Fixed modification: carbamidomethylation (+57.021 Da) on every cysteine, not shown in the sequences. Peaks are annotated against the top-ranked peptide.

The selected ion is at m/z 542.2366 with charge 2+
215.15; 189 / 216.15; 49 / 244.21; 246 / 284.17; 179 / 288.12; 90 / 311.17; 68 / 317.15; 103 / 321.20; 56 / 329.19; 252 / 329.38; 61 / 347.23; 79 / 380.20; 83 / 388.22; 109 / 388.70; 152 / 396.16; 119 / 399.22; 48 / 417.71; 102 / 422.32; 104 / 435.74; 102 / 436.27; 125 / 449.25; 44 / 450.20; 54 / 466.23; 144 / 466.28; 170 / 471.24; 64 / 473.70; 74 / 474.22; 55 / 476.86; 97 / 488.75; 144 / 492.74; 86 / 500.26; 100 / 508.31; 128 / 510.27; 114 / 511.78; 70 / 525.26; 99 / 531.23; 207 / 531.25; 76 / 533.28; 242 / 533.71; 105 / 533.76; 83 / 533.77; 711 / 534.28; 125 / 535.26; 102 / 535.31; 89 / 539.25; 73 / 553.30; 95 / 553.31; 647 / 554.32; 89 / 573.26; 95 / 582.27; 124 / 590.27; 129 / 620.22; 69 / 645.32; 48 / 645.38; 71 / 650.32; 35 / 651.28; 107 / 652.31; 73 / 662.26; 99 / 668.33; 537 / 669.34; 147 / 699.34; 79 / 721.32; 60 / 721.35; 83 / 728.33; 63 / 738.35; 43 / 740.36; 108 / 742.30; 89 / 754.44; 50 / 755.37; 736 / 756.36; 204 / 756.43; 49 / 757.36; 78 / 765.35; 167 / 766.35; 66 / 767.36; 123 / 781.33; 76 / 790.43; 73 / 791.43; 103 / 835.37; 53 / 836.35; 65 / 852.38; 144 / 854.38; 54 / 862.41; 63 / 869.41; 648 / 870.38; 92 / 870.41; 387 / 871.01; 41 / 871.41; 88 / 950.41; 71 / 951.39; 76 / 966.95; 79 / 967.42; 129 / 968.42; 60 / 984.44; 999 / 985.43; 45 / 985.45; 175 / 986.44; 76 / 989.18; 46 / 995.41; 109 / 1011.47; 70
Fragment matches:
| m/z | ion |
|---|---|
| 215.15 | b2 |
| 311.17 | b3-H2O |
| 321.20 | y2-NH3 |
| 329.19 | b3 |
| 399.22 | b4-NH3 |
| 449.25 | y3-NH3 |
| 466.28 | y3 |
| 492.74 | y8^2 |
| 531.23 | b5 |
| 533.28 | precursor-H2O^2 |
| 553.31 | y4 |
| 554.32 | y4 13C |
| 650.32 | y5-H2O |
| 651.28 | y5-NH3 |
| 668.33 | y5 |
| 669.34 | y5 13C |
| 728.33 | b7-H2O |
| 738.35 | y6-NH3 |
| 755.37 | y6 |
| 756.36 | y6 13C |
| 852.38 | y7-NH3 |
| 869.41 | y7 |
| 870.38 | y7 13C |
| 967.42 | y8-NH3 |
| 968.42 | y8-NH3 13C |
| 984.44 | y8 |
| 985.43 | y8 13C |
Candidate sequences:
1. VDNSDSQYR	secure, 99%
Modified residues: none
Theoretical neutral mass: 1082.4629 Da
Precursor mass error: -3.9 ppm
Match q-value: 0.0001
From protein: Membrane-bound O-acyltransferase GUP1 (GUP1, P53154)
Residues: 88-96
Order taken from the database: Q7-R9

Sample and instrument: The specimen is from Saccharomyces cerevisiae. Label-free proteomics of vacuoles isolated from wild-type and vps35Δ (retromer-deficient) Saccharomyces cerevisiae BY4741 cells harvested at stationary phase. The aim is to identify retromer cargoes that accumulate on vacuoles when retromer fails and that promote vacuolar membrane curvature linked to lipid droplet degradation. Vacuoles isolated from stationary-phase yeast cells; label-free LC-MS/MS acquired on Orbitrap Eclipse and timsTOF Pro for cross-validation. Sample details: strain: BY4741; material: isolated vacuoles; genotype: vps35 deletion; time: stationary phase. Digestion was done with trypsin. Expect fragment mass errors of up to 0.5 m/z.